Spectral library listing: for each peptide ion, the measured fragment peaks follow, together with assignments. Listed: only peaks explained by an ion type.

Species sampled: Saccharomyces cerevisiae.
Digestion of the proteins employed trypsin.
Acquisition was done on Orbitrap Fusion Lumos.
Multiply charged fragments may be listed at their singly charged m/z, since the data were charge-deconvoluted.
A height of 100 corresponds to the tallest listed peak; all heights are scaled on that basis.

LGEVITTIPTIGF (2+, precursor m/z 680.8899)
223.1078|91.7 [y2]
300.1561|36.0 [b3]
336.1928|24.2 [y3]
399.2245|26.5 [b4]
512.3099|14.7 [b5]
534.2932|100.0 [y5]
696.3961|28.3 [b7-H2O]
809.4808|23.5 [b8-H2O]
How sure: very strong

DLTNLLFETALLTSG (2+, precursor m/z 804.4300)
189.0871|71.3 [int TS]
201.1235|100.0 [a2]
215.1391|24.8 [int LT]
216.0980|29.3 [int TN]
229.1185|50.8 [b2]
246.1090|28.9 [y3-H2O]
264.1194|51.3 [y3]
286.1758|14.1 [int TAL]
329.1830|17.6 [int LTN]
330.1660|25.9 [b3]
377.2044|20.4 [y4]
426.1989|23.6 [b4-H2O]
444.2094|21.9 [b4]
557.2935|80.7 [b5]
670.3777|38.5 [b6]
946.4880|26.8 [b8]
1029.5240|21.7 [b9-H2O]
1100.5637|75.1 [b10-H2O]
1101.5520|18.8 [b10-NH3]
1118.5714|27.3 [b10]
How sure: very strong

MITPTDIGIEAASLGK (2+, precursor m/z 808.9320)
181.0973|1.8 [int TP-H2O]
186.1238|1.8 [y2-H2O]
187.1445|1.6 [int IT-CO]
199.1080|7.9 [int TP]
201.1235|1.9 [int SL]
204.1345|7.9 [y2]
215.1394|5.8 [int IT]
217.1372|53.4 [a2]
243.1344|1.8 [int IE]
245.1320|29.1 [b2]
272.1609|14.3 [int ASL]
296.1246|3.3 [int PTD-H2O]
314.1352|17.7 [int PTD]
317.2188|4.3 [y3]
346.1792|13.6 [b3]
399.2250|7.3 [int DIGI]
404.2512|9.4 [y4]
413.2395|2.5 [int ITPT]
415.1844|9.4 [int TPTD]
427.2193|6.8 [int PTDI]
475.2881|5.6 [y5]
484.2405|4.4 [int PTDIG]
546.3256|7.8 [y6]
597.3260|3.1 [int PTDIGI]
627.3414|3.6 [y13-H2O 2+]
675.3682|15.5 [y7]
677.8651|6.0 [y14-H2O 2+]
788.4527|7.3 [y8]
845.4737|55.6 [y9]
958.5532|19.5 [y10]
1073.5854|22.1 [y11]
1156.6215|3.6 [y12-H2O]
1174.6320|22.7 [y12]
1253.6724|4.1 [y13-H2O]
1271.6846|100.0 [y13]
1372.7330|40.2 [y14]
How sure: very strong